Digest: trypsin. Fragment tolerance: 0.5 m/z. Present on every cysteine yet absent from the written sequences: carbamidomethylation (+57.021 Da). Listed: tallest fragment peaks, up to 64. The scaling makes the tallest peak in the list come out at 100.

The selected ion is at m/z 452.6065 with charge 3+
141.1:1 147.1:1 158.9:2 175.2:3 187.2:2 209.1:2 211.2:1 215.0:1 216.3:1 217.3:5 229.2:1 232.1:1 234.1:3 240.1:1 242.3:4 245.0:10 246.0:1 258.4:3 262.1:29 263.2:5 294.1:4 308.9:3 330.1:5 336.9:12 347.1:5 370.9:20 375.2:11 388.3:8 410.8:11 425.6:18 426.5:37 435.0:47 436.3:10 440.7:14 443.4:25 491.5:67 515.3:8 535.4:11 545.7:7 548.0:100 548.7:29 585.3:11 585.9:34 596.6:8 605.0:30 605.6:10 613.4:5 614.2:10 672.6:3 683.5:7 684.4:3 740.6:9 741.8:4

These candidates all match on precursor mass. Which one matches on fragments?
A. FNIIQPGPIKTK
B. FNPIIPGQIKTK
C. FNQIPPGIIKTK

The peptide is FNIIQPGPIKTK (A). The matched b and y ions number 13 for A, 8 for B and 7 for C.

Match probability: 0.99
What each peak is: 548.0: y10^2+; 491.5: y9^2+; 435.0: y8^2+; 605.0: y11^2+; 262.1: b2; 370.9: y7^2+; 375.2: b3; 605.6: b11^2+; 740.6: y7; 596.6: b11-H2O^2+ or y11-NH3^2+; 347.1: a3; 741.8: y7 iso1; 234.1: a2